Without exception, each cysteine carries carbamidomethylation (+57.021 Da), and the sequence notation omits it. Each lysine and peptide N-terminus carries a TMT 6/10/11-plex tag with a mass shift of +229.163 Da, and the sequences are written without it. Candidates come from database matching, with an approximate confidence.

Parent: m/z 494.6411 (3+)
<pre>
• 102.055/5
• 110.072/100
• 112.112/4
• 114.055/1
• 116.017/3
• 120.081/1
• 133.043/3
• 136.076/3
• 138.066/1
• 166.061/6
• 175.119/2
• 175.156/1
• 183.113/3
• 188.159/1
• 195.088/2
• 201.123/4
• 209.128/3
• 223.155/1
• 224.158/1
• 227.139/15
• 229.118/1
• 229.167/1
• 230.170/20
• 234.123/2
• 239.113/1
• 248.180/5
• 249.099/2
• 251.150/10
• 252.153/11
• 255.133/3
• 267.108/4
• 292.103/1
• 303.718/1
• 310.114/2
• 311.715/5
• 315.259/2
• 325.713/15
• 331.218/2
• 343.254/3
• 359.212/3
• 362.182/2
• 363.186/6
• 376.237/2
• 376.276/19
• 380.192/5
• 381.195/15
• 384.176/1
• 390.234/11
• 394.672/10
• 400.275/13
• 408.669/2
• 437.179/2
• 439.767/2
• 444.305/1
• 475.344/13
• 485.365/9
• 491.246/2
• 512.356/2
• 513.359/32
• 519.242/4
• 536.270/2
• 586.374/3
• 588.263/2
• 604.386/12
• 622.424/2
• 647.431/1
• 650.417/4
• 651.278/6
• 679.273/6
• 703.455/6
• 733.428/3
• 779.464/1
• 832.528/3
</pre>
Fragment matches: 102.055: immonium E; 110.072: immonium H; 201.123: internal EV-CO; 223.155: internal LH-CO; 229.118: internal EV; 230.170: tag ion; 239.113: internal HE-CO; 249.099: internal HE-H2O; 251.150: internal LH; 267.108: internal HE; 315.259: a1; 325.713: b4^2; 343.254: b1; 362.182: internal LHE-H2O; 376.276: y1; 380.192: internal LHE; 390.234: b5^2; 400.275: b2; 439.767: b6^2; 475.344: y2; 485.365: a3; 513.359: b3; 586.374: y3-H2O; 604.386: y3; 622.424: a4; 650.417: b4; 703.455: y4; 779.464: b5
Candidates:
1) IGLHEVEVK (99%)
Calculated mass: 1480.9019 Da | Precursor mass error: -0.3 ppm | Precursor neutral mass: 1480.901 Da | Stretches of unproven order: none

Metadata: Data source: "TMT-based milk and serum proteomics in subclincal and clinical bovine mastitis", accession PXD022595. Sample origin: Bos taurus. Sample details: material: serum. The protein sample was treated with trypsin for digestion. Spectra from Q Exactive.